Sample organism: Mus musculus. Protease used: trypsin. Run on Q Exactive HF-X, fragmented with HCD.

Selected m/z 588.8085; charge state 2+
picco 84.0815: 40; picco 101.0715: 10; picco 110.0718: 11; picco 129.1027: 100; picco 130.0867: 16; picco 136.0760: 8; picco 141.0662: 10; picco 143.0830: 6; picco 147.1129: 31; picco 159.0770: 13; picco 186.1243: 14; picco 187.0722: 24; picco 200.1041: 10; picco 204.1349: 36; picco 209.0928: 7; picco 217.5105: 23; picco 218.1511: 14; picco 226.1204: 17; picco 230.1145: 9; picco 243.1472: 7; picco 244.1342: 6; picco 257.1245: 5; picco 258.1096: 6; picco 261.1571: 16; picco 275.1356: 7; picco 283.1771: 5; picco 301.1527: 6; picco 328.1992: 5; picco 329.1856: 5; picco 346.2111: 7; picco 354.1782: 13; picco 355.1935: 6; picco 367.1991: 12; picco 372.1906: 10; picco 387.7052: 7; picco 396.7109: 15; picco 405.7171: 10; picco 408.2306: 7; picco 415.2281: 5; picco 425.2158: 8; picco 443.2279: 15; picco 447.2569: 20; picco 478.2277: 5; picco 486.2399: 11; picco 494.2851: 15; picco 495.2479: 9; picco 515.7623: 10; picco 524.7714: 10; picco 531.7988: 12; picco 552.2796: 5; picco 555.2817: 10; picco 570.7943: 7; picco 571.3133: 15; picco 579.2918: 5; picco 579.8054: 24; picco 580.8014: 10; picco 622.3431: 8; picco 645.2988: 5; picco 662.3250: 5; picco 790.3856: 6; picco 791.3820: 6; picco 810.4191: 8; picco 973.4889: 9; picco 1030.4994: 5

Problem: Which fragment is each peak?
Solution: 147.1129 -> y1 +K | 204.1349 -> y2 +G | 367.1991 -> y3 +Y | 555.2817 -> y5 +ST | 494.2851 -> b4 | 622.3431 -> b5 +Q | 355.1935 -> b6(2+) +S | 810.4191 -> b7 +T | 405.7171 -> b7(2+) | 973.4889 -> b8 +Y | 1030.4994 -> b9 +G | 515.7623 -> b9(2+) | 129.1027 -> y1-H2O | 130.0867 -> y1-NH3 | 186.1243 -> y2-H2O | 396.7109 -> b7-H2O(2+) | 579.8054 -> p-H2O(2+) | 84.0815 -> imm. K-NH3 | 101.0715 -> imm. Q | 110.0718 -> imm. H | 136.0760 -> imm. Y

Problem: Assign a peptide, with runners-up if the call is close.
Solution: SRIHQSTYGK (confidence 99%)

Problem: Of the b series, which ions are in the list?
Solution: b4, b5, b6, b7, b8 and b9.

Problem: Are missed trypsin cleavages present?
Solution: Missed cleavage count: 1; located after R2.

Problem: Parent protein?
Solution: Protein HIRA (Hira, Q61666), residues 372 to 381.